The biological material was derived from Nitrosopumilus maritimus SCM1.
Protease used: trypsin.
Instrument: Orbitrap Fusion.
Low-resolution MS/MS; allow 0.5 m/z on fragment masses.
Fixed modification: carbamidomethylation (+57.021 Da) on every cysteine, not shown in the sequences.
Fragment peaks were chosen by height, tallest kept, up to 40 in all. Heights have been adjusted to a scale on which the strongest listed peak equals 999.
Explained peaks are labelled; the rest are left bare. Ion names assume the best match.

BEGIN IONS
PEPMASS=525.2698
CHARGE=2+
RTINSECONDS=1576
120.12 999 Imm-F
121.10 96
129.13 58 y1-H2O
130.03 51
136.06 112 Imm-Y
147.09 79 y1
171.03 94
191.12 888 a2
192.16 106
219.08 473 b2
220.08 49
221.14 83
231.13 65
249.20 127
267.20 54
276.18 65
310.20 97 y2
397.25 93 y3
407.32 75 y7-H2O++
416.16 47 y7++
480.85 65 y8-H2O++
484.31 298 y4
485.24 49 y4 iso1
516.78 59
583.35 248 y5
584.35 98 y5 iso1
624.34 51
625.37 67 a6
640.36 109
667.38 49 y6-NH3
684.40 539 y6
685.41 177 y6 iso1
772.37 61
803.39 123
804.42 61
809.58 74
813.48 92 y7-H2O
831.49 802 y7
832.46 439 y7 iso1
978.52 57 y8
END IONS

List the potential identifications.
AFFTVSSYK
Estimated confidence: near certain, 99%

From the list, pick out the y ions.
y1, y2, y3, y4, y5, y6, y7 and y8.